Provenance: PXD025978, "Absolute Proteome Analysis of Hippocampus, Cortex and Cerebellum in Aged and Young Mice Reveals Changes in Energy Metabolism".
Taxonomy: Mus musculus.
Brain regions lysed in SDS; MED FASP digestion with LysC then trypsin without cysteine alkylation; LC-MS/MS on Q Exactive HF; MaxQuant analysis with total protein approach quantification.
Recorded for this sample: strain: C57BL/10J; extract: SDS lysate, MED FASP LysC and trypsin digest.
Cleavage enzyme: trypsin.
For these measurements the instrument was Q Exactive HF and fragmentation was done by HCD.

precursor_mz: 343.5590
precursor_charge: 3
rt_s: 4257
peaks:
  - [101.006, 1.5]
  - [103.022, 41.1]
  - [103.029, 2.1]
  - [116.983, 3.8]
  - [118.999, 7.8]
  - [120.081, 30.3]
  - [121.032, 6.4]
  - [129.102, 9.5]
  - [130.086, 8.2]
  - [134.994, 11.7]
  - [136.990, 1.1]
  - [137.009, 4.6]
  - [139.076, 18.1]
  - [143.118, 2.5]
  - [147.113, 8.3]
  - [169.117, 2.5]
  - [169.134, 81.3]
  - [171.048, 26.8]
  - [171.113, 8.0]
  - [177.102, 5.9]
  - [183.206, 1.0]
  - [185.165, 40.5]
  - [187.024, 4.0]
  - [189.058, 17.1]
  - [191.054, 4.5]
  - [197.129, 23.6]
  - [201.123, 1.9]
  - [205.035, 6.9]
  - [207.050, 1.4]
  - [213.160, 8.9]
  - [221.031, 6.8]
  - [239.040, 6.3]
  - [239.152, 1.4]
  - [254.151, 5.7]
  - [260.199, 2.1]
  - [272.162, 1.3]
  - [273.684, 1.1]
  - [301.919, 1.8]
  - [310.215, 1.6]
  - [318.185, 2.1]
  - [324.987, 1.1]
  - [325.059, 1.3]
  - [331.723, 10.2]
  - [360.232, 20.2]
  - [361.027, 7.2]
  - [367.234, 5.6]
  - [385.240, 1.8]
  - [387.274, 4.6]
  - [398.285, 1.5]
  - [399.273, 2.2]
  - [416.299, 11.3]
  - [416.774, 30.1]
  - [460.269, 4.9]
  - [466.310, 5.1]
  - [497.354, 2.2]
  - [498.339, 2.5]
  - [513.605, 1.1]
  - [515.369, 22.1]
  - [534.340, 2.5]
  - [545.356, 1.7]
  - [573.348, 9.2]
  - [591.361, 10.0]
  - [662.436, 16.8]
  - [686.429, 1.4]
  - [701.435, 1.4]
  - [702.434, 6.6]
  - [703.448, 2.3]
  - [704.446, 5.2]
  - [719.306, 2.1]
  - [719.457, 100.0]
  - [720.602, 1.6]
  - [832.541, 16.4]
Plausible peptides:
1. PVLGFVRLK (very high)
Monoisotopic mass: 1027.6542 Da; Share of listed intensity explained: 66%; Backbone bonds with an ion: 8 of 8; Source protein: Band 3 anion transport protein (Slc4a1, P04919); Residues: 253-261; Species: Mus musculus; Measured neutral mass: 1027.655 Da
What each peak is:
120.081,imm. F
129.102,y1-H2O+
130.086,y1-NH3+
143.118,int LG-CO
147.113,y1+
169.134,a2+
171.113,int LG
185.165,int VL-CO
197.129,b2+
213.160,int VL
260.199,y2+
310.215,b3+
331.723,y5++
360.232,y6++
367.234,b4+
385.240,b7++
398.285,y3-H2O+
399.273,y3-NH3+
416.299,y3+
416.774,y7++
460.269,int GFVR
466.310,y8++
497.354,y4-H2O+
498.339,y4-NH3+
515.369,y4+
662.436,y5+
702.434,y6-NH3+
719.457,y6+
832.541,y7+